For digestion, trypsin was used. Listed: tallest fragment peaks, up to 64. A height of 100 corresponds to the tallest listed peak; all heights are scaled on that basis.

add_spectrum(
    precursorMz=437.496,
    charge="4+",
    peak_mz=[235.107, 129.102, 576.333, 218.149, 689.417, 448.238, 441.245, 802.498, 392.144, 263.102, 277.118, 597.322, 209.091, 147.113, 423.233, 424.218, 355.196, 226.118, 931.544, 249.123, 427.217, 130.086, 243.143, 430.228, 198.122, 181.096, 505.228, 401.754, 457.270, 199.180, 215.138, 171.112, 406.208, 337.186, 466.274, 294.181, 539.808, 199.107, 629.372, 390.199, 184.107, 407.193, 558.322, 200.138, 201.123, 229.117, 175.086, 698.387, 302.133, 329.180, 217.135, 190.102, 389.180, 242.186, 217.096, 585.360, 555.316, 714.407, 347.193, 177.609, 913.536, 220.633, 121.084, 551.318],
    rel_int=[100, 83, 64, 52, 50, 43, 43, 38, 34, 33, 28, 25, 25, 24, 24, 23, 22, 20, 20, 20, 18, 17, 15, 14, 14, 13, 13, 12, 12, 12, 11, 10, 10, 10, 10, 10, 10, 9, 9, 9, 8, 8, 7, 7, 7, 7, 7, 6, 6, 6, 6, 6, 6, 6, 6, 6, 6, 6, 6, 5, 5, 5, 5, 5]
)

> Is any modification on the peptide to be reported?
Nope.

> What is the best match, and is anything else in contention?
NKPTLDFELIKTEAK, 0.99

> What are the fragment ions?
- 235.107: DF-CO internal
- 129.102: y1-H2O
- 576.333: y5
- 218.149: y2
- 689.417: y6
- 448.238: y4
- 441.245: b4
- 802.498: y7
- 392.144: DFE internal
- 263.102: DF internal
- 277.118: FE internal
- 597.322: y10++
- 147.113: y1
- 423.233: b4-H2O
- 424.218: b4-NH3
- 226.118: b2-NH3
- 931.544: y8
- 249.123: FE-CO internal
- 427.217: PTLD internal
- 130.086: y1-NH3
- 243.143: b2
- 430.228: y4-H2O
- 181.096: PT-H2O internal
- 505.228: LDFE internal
- 401.754: y7++
- 457.270: y8-H2O++
- 215.138: TL internal
- 171.112: PT-CO internal
- 466.274: y8++
- 539.808: y9++
- 199.107: PT internal
- 390.199: FEL internal
- 558.322: y5-H2O
- 200.138: y2-H2O
- 201.123: y2-NH3
- 229.117: LD internal
- 302.133: TEA internal
- 329.180: y3-H2O
- 242.186: IK internal
- 347.193: y3
- 913.536: y8-H2O

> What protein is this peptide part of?
Genome polyprotein (A0A1S6Q9R3, Dengue virus), residues 317 to 331 (not unique: other genes encoding it, 362).

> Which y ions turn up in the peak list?
y1, y2, y3, y4, y5, y6, y7, y8, y9 and y10.

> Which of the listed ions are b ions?
b2 and b4.

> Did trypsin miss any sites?
1: after K11.